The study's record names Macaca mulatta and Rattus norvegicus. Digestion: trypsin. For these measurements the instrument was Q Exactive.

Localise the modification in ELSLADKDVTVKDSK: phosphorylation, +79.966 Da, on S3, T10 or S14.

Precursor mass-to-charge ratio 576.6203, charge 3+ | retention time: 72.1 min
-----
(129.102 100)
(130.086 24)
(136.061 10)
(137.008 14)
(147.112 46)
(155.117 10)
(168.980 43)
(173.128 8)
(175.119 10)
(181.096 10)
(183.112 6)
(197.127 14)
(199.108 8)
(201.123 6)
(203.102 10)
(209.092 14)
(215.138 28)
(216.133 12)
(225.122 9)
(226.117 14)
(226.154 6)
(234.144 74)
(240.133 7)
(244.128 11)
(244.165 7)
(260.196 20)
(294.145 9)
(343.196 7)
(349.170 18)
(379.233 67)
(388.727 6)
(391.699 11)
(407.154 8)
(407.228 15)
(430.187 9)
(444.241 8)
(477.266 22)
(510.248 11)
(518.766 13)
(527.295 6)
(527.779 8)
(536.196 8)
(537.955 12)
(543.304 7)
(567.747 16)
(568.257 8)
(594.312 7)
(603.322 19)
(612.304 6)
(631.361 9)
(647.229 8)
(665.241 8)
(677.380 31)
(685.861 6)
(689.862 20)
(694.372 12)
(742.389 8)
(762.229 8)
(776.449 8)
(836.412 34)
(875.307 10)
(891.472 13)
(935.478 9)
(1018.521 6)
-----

S3 bears the modification, and the peptide is ELS(+79.97)LADKDVTVKDSK. y11 2+ at 603.322, y6 at 677.380 and y8 at 891.472 can be matched with the modification on S3, but not with it on T10. The ions y2 at 234.144, y4 at 477.266 and y6 at 677.380 fit S3 and not S14.

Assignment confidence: 99%
Peak identities: 147.112: y1 | 234.144: y2 | 349.170: y3 | 477.266: y4 | 677.380: y6 | 776.449: y7 | 388.727: y7 2+ | 891.472: y8 | 603.322: y11 2+ | 129.102: y1-H2O | 130.086: y1-NH3 | 216.133: y2-H2O | 594.312: y11-H2O 2+ | 694.372: y13-H3PO4 2+ | 225.122: b2-H2O | 527.779: b10-H3PO4 2+ | 742.389: b14-H3PO4 2+ | 215.138: a2 | 343.196: internal-KDV | 444.241: internal-KDVT